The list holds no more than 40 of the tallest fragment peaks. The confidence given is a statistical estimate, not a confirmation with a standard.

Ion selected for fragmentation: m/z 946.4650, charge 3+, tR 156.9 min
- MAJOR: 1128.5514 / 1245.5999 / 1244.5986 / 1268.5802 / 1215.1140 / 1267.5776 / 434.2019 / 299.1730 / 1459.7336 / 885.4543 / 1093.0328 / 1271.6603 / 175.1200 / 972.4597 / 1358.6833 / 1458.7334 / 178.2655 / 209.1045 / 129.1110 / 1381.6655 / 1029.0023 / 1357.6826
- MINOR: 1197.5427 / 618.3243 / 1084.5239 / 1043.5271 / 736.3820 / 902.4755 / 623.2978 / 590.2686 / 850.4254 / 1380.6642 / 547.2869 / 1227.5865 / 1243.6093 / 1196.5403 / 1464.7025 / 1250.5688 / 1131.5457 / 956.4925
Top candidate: HALWDLNSDSGAITLNS[Dehydrated]SAGNLAIGSDR - very low; alternatively HALWDLNSDSGAITLNSS[Dehydrated]AGNLAIGSDR - very low
The site of the modification is ambiguous.
Annotation (top candidate): y1+ (175.12) | b2+ (209.10) | internal-NLA (299.17) | y4+ (434.20) | y5+ (547.29) | y6+ (618.32) | b5+ (623.30) | b6+ (736.38) | b7+ (850.43) | y9-NH3+ (885.45) | y9+ (902.48) | y10-NH3+ (956.49) | y11-NH3+ (1043.53) | b11+ (1196.54) | b11+ iso1 (1197.54) | y13+ (1243.61) | b12+ (1267.58) | b12+ iso1 (1268.58) | b13+ (1380.66) | b13+ iso1 (1381.67)

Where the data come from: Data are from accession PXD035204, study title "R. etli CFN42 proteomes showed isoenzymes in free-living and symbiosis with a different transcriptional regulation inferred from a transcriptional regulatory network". Species: Rhizobium etli CFN 42. Conditions of this sample: strain: CFN42; material: bacteroids from root nodules; setting: symbiosis with Phaseolus vulgaris; time: 18 days post-inoculation. Digestion: trypsin. Mass spectrometer: LTQ. Fragmentation method: HCD.